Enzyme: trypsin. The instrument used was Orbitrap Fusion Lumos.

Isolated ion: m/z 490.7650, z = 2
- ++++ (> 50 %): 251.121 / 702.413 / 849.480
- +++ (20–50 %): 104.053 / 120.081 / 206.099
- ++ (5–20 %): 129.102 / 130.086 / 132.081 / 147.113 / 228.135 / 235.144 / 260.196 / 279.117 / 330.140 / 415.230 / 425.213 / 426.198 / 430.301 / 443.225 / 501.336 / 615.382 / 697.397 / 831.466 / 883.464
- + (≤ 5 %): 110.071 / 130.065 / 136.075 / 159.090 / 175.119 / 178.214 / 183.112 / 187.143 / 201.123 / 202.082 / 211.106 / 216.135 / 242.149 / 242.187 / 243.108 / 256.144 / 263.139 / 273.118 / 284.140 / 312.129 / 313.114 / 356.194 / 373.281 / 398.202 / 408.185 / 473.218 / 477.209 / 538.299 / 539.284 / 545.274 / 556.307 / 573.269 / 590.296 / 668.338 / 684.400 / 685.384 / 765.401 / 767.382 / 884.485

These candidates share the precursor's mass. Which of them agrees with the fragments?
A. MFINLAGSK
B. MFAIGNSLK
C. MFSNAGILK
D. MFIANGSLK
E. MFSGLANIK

C

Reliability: 0.99
Peak assignments: 251.121 -> a(2), 702.413 -> y(7), 849.480 -> y(8), 104.053 -> imm(M), 120.081 -> imm(F), 260.196 -> y(2), 330.140 -> int(SNAG), 615.382 -> y(6), 430.301 -> y(4), 279.117 -> b(2), 147.113 -> y(1), 501.336 -> y(5), 129.102 -> y(1)-H2O, 831.466 -> y(8)-H2O, 130.086 -> y(1)-NH3, 373.281 -> y(3), 685.384 -> y(7)-NH3, 356.194 -> int(NAGI), 242.149 -> int(AGI), 202.082 -> int(SN), 243.108 -> int(NAG), 273.118 -> int(SNA), 242.187 -> y(2)-H2O, 684.400 -> y(7)-H2O